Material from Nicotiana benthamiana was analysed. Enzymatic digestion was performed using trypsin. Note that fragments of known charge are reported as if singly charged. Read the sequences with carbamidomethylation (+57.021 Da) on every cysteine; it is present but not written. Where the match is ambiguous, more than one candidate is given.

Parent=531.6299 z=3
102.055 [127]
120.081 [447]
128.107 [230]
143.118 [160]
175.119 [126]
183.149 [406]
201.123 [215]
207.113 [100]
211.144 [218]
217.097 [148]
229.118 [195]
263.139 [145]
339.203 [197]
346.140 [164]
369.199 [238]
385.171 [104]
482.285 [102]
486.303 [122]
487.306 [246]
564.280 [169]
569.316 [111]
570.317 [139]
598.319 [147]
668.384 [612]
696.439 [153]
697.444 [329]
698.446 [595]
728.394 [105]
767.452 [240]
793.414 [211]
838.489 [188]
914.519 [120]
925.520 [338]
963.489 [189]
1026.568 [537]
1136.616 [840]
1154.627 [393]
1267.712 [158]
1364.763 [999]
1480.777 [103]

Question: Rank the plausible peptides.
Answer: IDPLQTSAVVSLHGR
ID confidence: 0.99

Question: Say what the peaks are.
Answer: 1364.763: y13 | 1136.616: y11-18 | 668.384: y6 | 1026.568: y10 | 183.149: int(PL-28) | 1154.627: y11 | 925.520: y9 | 767.452: y7 | 369.199: y3 | 211.144: int(PL) | 201.123: a2 | 339.203: int(PLQ) | 229.118: b2 | 838.489: y8 | 1267.712: y12 | 598.319: int(PLQTSA) | 175.119: y1 | 569.316: y5 | 482.285: y4

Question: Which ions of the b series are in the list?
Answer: b2.